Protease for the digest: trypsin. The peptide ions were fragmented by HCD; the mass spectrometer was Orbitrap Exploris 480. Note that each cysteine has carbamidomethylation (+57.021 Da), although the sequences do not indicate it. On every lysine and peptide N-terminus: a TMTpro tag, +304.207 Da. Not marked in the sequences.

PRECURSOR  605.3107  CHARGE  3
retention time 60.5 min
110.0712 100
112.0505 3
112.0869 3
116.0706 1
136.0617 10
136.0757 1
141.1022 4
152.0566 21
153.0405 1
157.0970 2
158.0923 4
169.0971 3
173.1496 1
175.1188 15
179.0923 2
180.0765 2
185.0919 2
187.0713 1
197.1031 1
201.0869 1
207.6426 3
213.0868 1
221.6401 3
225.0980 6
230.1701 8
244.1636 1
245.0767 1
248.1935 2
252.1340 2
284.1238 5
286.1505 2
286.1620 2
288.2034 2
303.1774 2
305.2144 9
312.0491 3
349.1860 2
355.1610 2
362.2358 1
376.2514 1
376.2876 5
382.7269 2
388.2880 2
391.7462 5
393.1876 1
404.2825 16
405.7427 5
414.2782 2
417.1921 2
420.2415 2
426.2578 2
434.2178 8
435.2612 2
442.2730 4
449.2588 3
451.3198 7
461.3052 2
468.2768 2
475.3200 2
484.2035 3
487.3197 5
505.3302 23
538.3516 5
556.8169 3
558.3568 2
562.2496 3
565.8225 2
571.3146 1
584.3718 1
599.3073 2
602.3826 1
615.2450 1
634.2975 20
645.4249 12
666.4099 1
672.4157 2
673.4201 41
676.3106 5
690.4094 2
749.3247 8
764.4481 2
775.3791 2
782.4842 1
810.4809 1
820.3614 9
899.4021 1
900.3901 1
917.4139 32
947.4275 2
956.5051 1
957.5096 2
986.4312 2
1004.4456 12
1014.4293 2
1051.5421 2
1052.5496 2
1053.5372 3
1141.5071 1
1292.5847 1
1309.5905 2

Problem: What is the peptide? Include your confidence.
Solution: VTPAHSPADAEMGAR - secure

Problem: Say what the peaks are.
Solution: {"imm. H": 110.0712, "imm. R-NH3": 112.0869, "internal PA-CO": 141.1022, "internal SP-CO": 157.0970, "y1-NH3": 158.0923, "internal PA": 169.0971, "y1": 175.1188, "internal SP": 185.0919, "internal AD": 187.0713, "internal HS-CO": 197.1031, "internal AE": 201.0869, "internal HS": 225.0980, "internal PAD": 284.1238, "y3-NH3": 286.1505, "y3": 303.1774, "cleaved tag": 305.2144, "internal PADA": 355.1610, "a1": 376.2876, "internal PAHS": 393.1876, "b1": 404.2825, "b5++": 405.7427, "y4-NH3": 417.1921, "y4": 434.2178, "b6++": 449.2588, "internal PADAE": 484.2035, "b2-H2O": 487.3197, "b2": 505.3302, "y11-H2O++": 562.2496, "b3-H2O": 584.3718, "precursor-H2O+++": 599.3073, "b3": 602.3826, "internal PADAEM": 615.2450, "y6": 634.2975, "a4": 645.4249, "b4": 673.4201, "y7": 749.3247, "a5": 782.4842, "b5": 810.4809, "y8": 820.3614, "y9-H2O": 899.4021, "y9-NH3": 900.3901, "y9": 917.4139, "y10-H2O": 986.4312, "y10": 1004.4456, "y11": 1141.5071, "y13": 1309.5905}

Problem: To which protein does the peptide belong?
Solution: Valine--tRNA ligase, mitochondrial (VARS2, Q5ST30), residues 393 to 407.

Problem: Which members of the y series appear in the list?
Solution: y1, y3, y4, y6, y7, y8, y9, y10, y11 and y13.

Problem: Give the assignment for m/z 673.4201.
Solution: The peak at m/z 673.4201 is b4: the first 4 residues (VTPA), charge 1+.

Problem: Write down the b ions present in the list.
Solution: b1, b2, b3, b4, b5 and b6.